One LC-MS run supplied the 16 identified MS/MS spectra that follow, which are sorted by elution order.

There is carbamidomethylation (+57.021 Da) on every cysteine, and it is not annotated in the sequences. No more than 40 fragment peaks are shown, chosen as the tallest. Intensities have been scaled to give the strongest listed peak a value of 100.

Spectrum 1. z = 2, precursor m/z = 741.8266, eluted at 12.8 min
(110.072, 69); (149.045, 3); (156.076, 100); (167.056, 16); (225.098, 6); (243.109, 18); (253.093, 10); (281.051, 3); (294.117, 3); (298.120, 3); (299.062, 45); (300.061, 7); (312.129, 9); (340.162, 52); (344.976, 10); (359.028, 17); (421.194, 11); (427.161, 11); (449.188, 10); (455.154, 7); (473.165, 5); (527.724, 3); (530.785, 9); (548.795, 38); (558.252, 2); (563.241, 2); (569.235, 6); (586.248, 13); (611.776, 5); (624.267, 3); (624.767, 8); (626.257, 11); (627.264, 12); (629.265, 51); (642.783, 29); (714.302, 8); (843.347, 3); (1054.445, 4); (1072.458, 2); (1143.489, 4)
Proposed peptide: SSHHHQEQTAPSH (confidence 99%)
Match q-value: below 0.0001; Measured neutral mass: 1481.639 Da
Interpreted peaks: 156.076 y1, 243.109 y2, 340.162 y3, 312.129 b3, 449.188 b4, 586.248 b5, 714.302 b6, 843.347 b7, 1072.458 b9, 1143.489 b10, 225.098 y2-H2O, 294.117 b3-H2O, 1054.445 b9-H2O, 527.724 b9-H2O 2+, 563.241 b10-H2O 2+, 611.776 b11-H2O 2+, 421.194 a4, 558.252 a5, 110.072 immonium H

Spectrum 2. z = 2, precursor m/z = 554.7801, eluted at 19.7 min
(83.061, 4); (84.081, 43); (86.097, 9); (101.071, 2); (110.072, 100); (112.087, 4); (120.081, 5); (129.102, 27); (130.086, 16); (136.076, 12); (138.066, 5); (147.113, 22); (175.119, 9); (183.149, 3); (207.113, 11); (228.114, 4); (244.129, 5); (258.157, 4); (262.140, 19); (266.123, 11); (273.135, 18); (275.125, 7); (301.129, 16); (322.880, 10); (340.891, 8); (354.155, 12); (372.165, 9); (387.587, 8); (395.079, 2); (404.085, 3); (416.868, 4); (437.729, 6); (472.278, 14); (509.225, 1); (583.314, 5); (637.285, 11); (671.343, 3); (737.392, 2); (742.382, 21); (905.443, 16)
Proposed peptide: SFHHQPIDK (confidence 99%)
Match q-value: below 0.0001; From protein: Gb|AAC79135.1 (T19K24.3, O48574); Residues: 285-293; Measured neutral mass: 1107.546 Da
Interpreted peaks: 147.113 y1, 262.140 y2, 472.278 y4, 737.392 y6, 437.729 y7 2+, 372.165 b3, 509.225 b4, 637.285 b5, 129.102 y1-H2O, 130.086 y1-NH3, 244.129 y2-H2O, 583.314 y5-NH3, 354.155 b3-H2O, 207.113 a2, 266.123 internal HQ, 275.125 internal HH, 84.081 immonium K-NH3, 86.097 immonium L/I, 101.071 immonium Q, 110.072 immonium H, 120.081 immonium F

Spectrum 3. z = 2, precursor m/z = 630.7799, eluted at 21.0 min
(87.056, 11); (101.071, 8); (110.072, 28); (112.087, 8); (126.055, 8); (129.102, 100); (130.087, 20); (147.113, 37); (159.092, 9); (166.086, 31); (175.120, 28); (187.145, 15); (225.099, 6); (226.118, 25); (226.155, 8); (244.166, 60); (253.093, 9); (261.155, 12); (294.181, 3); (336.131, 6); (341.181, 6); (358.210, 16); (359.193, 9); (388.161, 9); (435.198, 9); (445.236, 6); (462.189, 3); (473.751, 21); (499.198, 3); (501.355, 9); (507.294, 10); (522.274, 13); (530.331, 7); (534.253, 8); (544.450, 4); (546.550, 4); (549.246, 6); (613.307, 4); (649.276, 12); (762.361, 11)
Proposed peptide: VM(+15.99)DHLDDGTNK (confidence 99%)
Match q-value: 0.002; Measured neutral mass: 1259.545 Da
Interpreted peaks: 147.113 y1, 261.155 y2, 534.253 y5, 649.276 y6, 762.361 y7, 499.198 b4, 129.102 y1-H2O, 130.087 y1-NH3, 435.198 b4-CH4SO, 87.056 immonium N, 110.072 immonium H

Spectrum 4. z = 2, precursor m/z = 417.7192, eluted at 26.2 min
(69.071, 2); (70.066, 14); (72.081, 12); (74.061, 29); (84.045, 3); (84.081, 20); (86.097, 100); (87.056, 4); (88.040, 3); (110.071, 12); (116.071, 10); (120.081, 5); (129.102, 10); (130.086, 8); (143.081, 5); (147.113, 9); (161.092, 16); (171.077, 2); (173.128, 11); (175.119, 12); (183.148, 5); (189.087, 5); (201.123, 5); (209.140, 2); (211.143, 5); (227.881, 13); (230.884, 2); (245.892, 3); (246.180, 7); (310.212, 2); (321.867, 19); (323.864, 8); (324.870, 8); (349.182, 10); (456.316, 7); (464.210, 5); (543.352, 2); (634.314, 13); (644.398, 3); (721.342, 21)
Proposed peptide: ISGLDSSR (confidence 99%)
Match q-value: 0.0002; Measured neutral mass: 833.424 Da
Interpreted peaks: 175.119 y1, 349.182 y3, 464.210 y4, 634.314 y6, 721.342 y7, 201.123 b2, 173.128 a2, 86.097 immonium L/I, 88.040 immonium D

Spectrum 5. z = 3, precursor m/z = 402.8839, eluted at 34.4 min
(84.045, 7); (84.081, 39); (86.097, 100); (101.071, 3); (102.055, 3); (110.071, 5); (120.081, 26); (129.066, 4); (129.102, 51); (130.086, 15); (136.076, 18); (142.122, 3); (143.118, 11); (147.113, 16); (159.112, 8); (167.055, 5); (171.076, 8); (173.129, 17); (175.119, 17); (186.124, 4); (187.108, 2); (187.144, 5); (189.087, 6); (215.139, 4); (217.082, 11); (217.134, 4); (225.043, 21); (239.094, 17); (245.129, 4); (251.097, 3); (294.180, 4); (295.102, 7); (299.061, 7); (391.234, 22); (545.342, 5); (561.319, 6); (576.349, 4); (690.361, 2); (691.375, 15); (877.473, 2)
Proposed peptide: ITDSVDGKPFK (confidence 99%)
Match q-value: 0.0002; Measured neutral mass: 1205.630 Da
Interpreted peaks: 147.113 y1, 294.180 y2, 391.234 y3, 576.349 y5, 691.375 y6, 877.473 y8, 215.139 b2, 129.102 y1-H2O, 130.086 y1-NH3, 187.144 a2, 159.112 internal SV-CO, 186.124 internal GK, 187.108 internal SV, 189.087 internal TD-CO, 217.082 internal TD, 217.134 internal PF-CO, 245.129 internal PF, 84.081 immonium K-NH3, 86.097 immonium L/I, 120.081 immonium F

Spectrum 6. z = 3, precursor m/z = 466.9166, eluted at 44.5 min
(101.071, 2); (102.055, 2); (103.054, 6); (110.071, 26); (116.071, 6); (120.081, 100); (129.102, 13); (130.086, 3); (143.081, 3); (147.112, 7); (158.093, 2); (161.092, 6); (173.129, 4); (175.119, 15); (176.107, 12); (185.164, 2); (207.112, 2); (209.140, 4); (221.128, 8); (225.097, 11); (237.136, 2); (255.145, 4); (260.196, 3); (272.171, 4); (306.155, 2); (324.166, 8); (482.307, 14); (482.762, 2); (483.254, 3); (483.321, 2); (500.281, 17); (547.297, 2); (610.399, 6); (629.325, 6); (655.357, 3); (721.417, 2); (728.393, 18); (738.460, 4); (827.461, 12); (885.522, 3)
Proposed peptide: FTVSHVVEPVER (confidence 99%)
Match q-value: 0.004; Measured neutral mass: 1397.728 Da
Interpreted peaks: 175.119 y1, 500.281 y4, 629.325 y5, 728.393 y6, 827.461 y7, 482.762 y8 2+, 158.093 y1-NH3, 483.254 y4-NH3, 221.128 a2, 209.140 internal HV-CO, 225.097 internal SH, 237.136 internal HV, 306.155 internal VSH-H2O, 324.166 internal VSH, 102.055 immonium E, 110.071 immonium H, 120.081 immonium F

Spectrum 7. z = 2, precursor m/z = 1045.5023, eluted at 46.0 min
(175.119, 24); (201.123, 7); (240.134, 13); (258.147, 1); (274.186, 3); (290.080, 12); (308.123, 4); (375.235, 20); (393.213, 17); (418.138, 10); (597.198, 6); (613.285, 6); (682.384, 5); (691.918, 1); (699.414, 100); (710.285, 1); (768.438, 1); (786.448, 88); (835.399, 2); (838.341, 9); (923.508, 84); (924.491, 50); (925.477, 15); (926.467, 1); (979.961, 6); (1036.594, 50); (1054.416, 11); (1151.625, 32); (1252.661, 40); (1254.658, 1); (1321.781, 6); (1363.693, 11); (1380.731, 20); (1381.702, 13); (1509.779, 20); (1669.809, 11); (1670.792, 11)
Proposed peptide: ISGYCEQTDIHSPQVTVR (confidence 99%)
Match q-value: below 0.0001; Measured neutral mass: 2088.990 Da
Interpreted peaks: 175.119 y1, 274.186 y2, 375.235 y3, 699.414 y6, 786.448 y7, 923.508 y8, 1036.594 y9, 1151.625 y10, 1252.661 y11, 1380.731 y12, 1509.779 y13, 1669.809 y14, 835.399 y14 2+, 201.123 b2, 258.147 b3, 710.285 b6, 838.341 b7, 1054.416 b9, 682.384 y6-NH3, 768.438 y7-H2O, 1363.693 y12-NH3, 979.961 y17-H2O 2+, 240.134 b3-H2O, 290.080 internal CE, 308.123 internal SGY, 418.138 internal CEQ

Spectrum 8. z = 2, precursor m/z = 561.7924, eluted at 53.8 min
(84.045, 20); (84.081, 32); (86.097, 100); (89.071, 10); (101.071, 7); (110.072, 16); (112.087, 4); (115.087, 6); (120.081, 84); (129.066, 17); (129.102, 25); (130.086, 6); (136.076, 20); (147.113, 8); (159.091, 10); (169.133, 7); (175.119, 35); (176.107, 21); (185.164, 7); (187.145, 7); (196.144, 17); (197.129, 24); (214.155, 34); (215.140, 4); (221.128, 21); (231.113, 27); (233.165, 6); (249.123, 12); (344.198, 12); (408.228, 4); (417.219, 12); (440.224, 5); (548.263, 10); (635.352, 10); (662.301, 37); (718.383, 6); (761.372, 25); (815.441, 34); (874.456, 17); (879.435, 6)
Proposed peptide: FTLVNMGANR (confidence 99%)
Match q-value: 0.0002; Measured neutral mass: 1121.570 Da
Interpreted peaks: 175.119 y1, 417.219 y4, 548.263 y5, 662.301 y6, 761.372 y7, 874.456 y8, 249.123 b2, 231.113 b2-H2O, 344.198 b3-H2O, 221.128 a2, 101.071 internal GA-CO, 129.066 internal GA, 187.145 internal TL-CO, 197.129 internal TL-H2O, 215.140 internal TL, 86.097 immonium L/I, 112.087 immonium R-NH3, 120.081 immonium F

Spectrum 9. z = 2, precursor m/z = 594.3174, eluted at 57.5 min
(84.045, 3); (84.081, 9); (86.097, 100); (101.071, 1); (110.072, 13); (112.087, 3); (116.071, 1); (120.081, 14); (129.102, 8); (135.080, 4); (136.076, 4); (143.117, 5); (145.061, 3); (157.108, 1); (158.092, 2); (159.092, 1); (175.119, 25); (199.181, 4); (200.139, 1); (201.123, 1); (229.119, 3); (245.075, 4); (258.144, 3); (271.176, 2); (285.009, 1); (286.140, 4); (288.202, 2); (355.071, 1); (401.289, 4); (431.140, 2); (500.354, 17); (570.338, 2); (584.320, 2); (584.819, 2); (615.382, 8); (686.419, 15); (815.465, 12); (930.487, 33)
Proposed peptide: SGIDEADVLIR (confidence 99%)
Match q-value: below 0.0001; From protein: Vesicle transport v-SNARE 12 (VTI12, Q9SEL5); Residues: 44-54; Measured neutral mass: 1186.620 Da
Interpreted peaks: 175.119 y1, 288.202 y2, 401.289 y3, 500.354 y4, 615.382 y5, 686.419 y6, 815.465 y7, 930.487 y8, 145.061 b2, 258.144 b3, 157.108 y1-H2O, 158.092 y1-NH3, 271.176 y2-NH3, 201.123 internal ID-CO, 229.119 internal ID, 245.075 internal DE, 286.140 internal GID, 431.140 internal DEAD, 84.045 immonium E-H2O, 86.097 immonium L/I, 112.087 immonium R-NH3

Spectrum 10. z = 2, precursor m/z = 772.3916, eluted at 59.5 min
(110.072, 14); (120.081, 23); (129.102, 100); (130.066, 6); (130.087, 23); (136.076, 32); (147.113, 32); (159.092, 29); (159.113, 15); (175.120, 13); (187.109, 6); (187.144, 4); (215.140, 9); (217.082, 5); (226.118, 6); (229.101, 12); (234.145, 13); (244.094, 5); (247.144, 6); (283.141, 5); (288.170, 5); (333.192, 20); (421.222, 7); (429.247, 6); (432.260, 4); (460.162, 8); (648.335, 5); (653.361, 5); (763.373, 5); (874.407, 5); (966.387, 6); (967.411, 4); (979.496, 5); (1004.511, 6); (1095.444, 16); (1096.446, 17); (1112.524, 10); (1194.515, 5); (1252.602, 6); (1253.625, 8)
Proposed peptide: KYFTIQDTDVWK (confidence 99%)
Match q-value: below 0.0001; From protein: MATH domain-containing protein (At3g20370, A0A384KW99); Residues: 168-179; Measured neutral mass: 1542.769 Da
Interpreted peaks: 147.113 y1, 333.192 y2, 432.260 y3, 648.335 y5, 1004.511 y8, 653.361 b5, 1112.524 b9, 129.102 y1-H2O, 130.087 y1-NH3, 421.222 b3-H2O, 979.496 b8-H2O, 187.144 internal TI-CO, 215.140 internal TI, 217.082 internal DT, 244.094 internal QD, 120.081 immonium F, 136.076 immonium Y, 159.092 immonium W

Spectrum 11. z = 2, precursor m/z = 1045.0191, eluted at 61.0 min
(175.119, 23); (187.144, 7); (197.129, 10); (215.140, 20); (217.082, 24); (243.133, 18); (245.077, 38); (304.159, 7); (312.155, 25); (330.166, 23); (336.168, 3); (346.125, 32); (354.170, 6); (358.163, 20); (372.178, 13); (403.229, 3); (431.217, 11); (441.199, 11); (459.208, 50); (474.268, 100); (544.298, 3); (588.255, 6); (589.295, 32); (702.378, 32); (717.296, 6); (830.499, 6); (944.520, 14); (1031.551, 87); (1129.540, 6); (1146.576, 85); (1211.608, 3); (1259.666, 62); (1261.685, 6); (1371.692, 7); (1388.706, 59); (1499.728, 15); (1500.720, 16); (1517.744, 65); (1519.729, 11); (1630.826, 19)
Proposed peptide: LTDELEELDSNKLDAVER (confidence 99%)
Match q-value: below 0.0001; Measured neutral mass: 2088.024 Da
Interpreted peaks: 175.119 y1, 304.159 y2, 403.229 y3, 474.268 y4, 589.295 y5, 702.378 y6, 944.520 y8, 1031.551 y9, 1146.576 y10, 1259.666 y11, 1388.706 y12, 1517.744 y13, 1630.826 y14, 215.140 b2, 330.166 b3, 459.208 b4, 1129.540 y10-NH3, 1371.692 y12-NH3, 1499.728 y13-H2O, 197.129 b2-H2O, 312.155 b3-H2O, 441.199 b4-H2O, 187.144 a2, 431.217 a4, 217.082 internal TD, 243.133 internal EL, 245.077 internal DE, 346.125 internal TDE, 358.163 internal DEL, 372.178 internal ELE, 1500.720 y13-H2O M+1

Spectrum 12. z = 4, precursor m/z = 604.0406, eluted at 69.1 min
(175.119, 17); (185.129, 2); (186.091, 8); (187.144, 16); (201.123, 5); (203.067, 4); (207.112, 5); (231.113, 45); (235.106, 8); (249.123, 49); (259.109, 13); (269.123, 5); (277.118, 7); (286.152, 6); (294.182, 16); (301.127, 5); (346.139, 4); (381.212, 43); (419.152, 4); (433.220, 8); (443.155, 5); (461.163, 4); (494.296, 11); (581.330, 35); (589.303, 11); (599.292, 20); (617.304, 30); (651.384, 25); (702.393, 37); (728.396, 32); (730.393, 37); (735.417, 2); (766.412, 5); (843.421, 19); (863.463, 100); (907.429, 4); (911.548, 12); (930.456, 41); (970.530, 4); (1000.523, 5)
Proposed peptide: ERFPSLFEEDYHPDVYTIR (confidence 99%)
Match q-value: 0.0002; Measured neutral mass: 2412.133 Da
Interpreted peaks: 175.119 y1, 651.384 y5, 766.412 y6, 863.463 y7, 1000.523 y8, 286.152 b2, 433.220 b3, 617.304 b5, 730.393 b6, 269.123 b2-NH3, 599.292 b5-H2O, 702.393 a6

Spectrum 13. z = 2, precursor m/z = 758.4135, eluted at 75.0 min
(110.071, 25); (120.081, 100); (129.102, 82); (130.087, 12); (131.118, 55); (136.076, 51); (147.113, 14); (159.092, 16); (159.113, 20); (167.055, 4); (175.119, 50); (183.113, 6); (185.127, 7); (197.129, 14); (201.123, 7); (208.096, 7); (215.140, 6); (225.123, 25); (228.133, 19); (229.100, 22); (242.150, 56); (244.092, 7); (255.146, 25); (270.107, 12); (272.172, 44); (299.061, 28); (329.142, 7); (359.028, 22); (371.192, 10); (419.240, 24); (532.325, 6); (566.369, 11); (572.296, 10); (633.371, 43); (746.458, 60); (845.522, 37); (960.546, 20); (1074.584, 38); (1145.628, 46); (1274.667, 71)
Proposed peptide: LQEANDVLTLFPR (confidence 99%)
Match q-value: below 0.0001; Measured neutral mass: 1514.812 Da
Interpreted peaks: 175.119 y1, 272.172 y2, 419.240 y3, 532.325 y4, 633.371 y5, 746.458 y6, 845.522 y7, 960.546 y8, 1074.584 y9, 1145.628 y10, 1274.667 y11, 242.150 b2, 371.192 b3, 255.146 y2-NH3, 225.123 b2-NH3, 197.129 internal LT-H2O, 215.140 internal LT, 120.081 immonium F

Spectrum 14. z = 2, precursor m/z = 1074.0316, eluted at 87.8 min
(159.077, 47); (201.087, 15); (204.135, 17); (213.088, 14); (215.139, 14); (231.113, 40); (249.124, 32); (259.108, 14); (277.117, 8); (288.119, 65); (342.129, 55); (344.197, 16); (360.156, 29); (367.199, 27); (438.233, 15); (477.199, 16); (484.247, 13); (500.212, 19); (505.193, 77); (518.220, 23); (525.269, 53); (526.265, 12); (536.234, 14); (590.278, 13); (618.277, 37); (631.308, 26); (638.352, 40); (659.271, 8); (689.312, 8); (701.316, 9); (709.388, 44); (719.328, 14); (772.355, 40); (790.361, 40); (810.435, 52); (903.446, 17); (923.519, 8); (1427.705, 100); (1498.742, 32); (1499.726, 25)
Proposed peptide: SAEFTLAPDEYITALSAYGK (confidence 99%)
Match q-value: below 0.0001; Measured neutral mass: 2146.049 Da
Interpreted peaks: 204.135 y2, 367.199 y3, 438.233 y4, 525.269 y5, 638.352 y6, 709.388 y7, 810.435 y8, 923.519 y9, 1427.705 y13, 1498.742 y14, 159.077 b2, 288.119 b3, 536.234 b5, 518.220 b5-H2O, 631.308 b6-H2O, 201.087 internal AE, 213.088 internal PD, 215.139 internal TL, 231.113 internal FT-H2O, 249.124 internal FT, 259.108 internal EF-H2O, 277.117 internal EF, 342.129 internal PDE, 505.193 internal PDEY, 618.277 internal PDEYI, 719.328 internal PDEYIT

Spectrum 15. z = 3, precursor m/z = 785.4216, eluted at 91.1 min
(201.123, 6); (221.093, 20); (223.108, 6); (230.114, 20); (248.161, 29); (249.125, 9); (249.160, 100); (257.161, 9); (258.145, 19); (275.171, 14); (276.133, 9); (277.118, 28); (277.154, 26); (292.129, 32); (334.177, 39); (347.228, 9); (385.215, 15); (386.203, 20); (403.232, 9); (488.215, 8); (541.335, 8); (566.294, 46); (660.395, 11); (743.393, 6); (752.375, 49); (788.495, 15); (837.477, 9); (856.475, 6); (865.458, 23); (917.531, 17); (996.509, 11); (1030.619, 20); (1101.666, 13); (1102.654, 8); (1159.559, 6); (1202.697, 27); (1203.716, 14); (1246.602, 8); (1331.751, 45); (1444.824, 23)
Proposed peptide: LYGAFETQIETALEKAELVTK (confidence 99%)
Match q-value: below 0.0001; From protein: Syntaxin-71 (SYP71, Q9SF29); Residues: 39-59; Measured neutral mass: 2353.243 Da
Interpreted peaks: 248.161 y2, 347.228 y3, 660.395 y6, 788.495 y7, 917.531 y8, 1030.619 y9, 1101.666 y10, 1202.697 y11, 1331.751 y12, 1444.824 y13, 837.477 y15 2+, 277.154 b2, 334.177 b3, 249.160 a2, 201.123 internal VT, 221.093 internal YG, 230.114 internal TQ, 249.125 internal FE-CO, 258.145 internal EK, 276.133 internal GAF, 277.118 internal FE, 292.129 internal YGA

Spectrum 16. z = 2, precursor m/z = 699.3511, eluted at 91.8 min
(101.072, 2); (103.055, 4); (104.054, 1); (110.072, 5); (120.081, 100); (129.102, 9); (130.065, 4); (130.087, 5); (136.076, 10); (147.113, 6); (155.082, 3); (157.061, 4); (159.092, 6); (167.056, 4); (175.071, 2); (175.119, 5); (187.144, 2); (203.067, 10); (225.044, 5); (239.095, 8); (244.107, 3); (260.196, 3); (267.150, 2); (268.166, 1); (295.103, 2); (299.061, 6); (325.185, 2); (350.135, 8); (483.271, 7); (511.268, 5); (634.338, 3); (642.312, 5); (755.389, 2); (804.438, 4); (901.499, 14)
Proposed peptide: SDFFPGLGWMLK (confidence 99%)
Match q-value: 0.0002; Measured neutral mass: 1396.688 Da
Interpreted peaks: 147.113 y1, 260.196 y2, 634.338 y5, 804.438 y7, 901.499 y8, 203.067 b2, 350.135 b3, 129.102 y1-H2O, 130.087 y1-NH3, 175.071 a2, 155.082 internal PG, 244.107 internal GW, 268.166 internal PGL, 325.185 internal PGLG, 511.268 internal PGLGW, 104.054 immonium M, 120.081 immonium F, 159.092 immonium W

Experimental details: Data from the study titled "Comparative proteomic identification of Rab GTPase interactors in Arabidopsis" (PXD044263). The sample derives from Arabidopsis thaliana. Experimental condition: strain: Col-0; material: roots; treatment: naphthyl acetic acid; dose: 5 µM; time: 3 days after treatment (17 days growth); medium: 0.3x Murashige and Skoog, 1% sucrose, liquid; extract: anti-GFP co-immunoprecipitation of crosslinked microsomes. Proteins were digested with trypsin. MS/MS acquired on Q Exactive.